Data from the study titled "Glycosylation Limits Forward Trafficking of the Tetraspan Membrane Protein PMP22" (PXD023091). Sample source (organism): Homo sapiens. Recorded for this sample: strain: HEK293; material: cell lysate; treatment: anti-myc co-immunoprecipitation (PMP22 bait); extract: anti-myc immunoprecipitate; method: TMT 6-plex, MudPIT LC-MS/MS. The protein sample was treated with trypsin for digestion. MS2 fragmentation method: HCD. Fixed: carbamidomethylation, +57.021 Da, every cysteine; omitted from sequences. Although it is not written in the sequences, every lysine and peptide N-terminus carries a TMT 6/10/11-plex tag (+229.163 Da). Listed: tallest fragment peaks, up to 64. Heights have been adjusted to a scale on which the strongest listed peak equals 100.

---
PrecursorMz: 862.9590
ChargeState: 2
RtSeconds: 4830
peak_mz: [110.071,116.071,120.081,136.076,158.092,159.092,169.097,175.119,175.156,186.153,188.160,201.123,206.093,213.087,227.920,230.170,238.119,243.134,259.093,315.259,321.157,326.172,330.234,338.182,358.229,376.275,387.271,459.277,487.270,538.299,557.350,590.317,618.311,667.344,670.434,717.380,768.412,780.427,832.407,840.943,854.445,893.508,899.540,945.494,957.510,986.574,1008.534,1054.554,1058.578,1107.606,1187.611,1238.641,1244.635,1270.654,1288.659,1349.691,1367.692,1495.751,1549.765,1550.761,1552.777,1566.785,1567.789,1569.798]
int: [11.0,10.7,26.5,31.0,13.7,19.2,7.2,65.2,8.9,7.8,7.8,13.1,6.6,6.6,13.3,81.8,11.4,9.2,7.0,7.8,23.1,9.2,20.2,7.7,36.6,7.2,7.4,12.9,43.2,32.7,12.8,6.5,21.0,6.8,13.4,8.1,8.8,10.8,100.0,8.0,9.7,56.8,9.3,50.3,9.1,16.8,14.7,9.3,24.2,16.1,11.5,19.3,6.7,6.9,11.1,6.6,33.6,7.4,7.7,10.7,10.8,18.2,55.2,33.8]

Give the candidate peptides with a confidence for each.
QEMVDIIETVYR
Reliability: firm, 99%
Alternatives: n/a

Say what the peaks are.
{"imm Y": 136.076, "y1-NH3": 158.092, "y1": 175.119, "int. TV": 201.123, "cleaved tag": 230.170, "int. IE": 243.134, "y2-NH3": 321.157, "a1": 330.234, "y2": 338.182, "b1": 358.229, "a2": 459.277, "b2": 487.270, "y4": 538.299, "a3": 590.317, "b3": 618.311, "y5": 667.344, "b4": 717.380, "y6": 780.427, "b5": 832.407, "precursor-NH3++": 854.445, "y7": 893.508, "b6": 945.494, "y8": 1008.534, "b7": 1058.578, "y9": 1107.606, "b8": 1187.611, "y10": 1238.641, "b9-H2O": 1270.654, "b9": 1288.659, "y11-H2O": 1349.691, "y11": 1367.692}

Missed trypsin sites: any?
None.

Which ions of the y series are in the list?
y1, y2, y4, y5, y6, y7, y8, y9, y10 and y11.

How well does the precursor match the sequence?
Theory gives m/z 862.9582; the error is then +1.0 ppm.

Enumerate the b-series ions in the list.
b1, b2, b3, b4, b5, b6, b7, b8 and b9.